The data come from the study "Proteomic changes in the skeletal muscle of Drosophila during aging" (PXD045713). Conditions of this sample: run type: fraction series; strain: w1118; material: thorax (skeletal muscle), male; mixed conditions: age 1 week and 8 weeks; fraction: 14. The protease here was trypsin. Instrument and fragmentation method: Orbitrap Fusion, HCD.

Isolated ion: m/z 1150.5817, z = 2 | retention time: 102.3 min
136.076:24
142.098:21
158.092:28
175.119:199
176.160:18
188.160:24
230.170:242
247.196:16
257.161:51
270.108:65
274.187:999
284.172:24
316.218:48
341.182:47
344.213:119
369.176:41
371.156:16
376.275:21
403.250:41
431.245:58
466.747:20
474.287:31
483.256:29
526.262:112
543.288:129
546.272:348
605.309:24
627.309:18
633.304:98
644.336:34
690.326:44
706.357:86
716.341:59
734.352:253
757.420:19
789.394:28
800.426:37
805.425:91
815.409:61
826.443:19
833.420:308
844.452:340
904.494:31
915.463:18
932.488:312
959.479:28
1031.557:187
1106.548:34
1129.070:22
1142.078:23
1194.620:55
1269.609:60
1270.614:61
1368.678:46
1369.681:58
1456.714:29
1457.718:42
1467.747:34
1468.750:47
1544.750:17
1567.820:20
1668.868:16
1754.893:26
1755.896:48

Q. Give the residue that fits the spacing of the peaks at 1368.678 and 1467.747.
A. It works out to 99.069, which fits valine (V) (residue mass 99.068).

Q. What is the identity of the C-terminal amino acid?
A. R (arginine).

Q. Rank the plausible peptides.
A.
  [TMT6plex]-NSDSTVVVYFDSLTPGDVR (prob. 0.99)

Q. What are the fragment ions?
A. 175.12 -> y(1), 274.19 -> y(2), 543.29 -> y(5), 644.34 -> y(6), 757.42 -> y(7), 844.45 -> y(8), 959.48 -> y(9), 1106.55 -> y(10), 1269.61 -> y(11), 1368.68 -> y(12), 1467.75 -> y(13), 1754.89 -> y(16), 344.21 -> b(1), 431.25 -> b(2), 546.27 -> b(3), 633.30 -> b(4), 734.35 -> b(5), 833.42 -> b(6), 932.49 -> b(7), 1031.56 -> b(8), 1194.62 -> b(9), 1456.71 -> b(11), 158.09 -> y(1)-NH3, 257.16 -> y(2)-NH3, 526.26 -> y(5)-NH3, 627.31 -> y(6)-NH3, 826.44 -> y(8)-H2O, 716.34 -> b(5)-H2O, 815.41 -> b(6)-H2O, 915.46 -> b(7)-NH3, 316.22 -> a(1), 403.25 -> a(2), 605.31 -> a(4), 706.36 -> a(5), 805.43 -> a(6), 904.49 -> a(7), 1142.08 -> prec-NH3^2, 270.11 -> internal PGD, 369.18 -> internal PGDV, 371.16 -> internal TPGD, 136.08 -> immonium Y, 230.17 -> intact tag, 1270.61 -> y(11) iso1, 1369.68 -> y(12) iso1, 1457.72 -> b(11) iso1, 1468.75 -> y(13) iso1, 1755.90 -> y(16) iso1

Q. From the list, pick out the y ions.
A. y1, y2, y5, y6, y7, y8, y9, y10, y11, y12, y13 and y16.

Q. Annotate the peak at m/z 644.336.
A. m/z 644.336 is labelled y(6), which refers to the last 6 residues (TPGDVR), charge 1+.

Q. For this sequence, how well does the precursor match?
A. Expected m/z 1150.5840; deviation -2.0 ppm.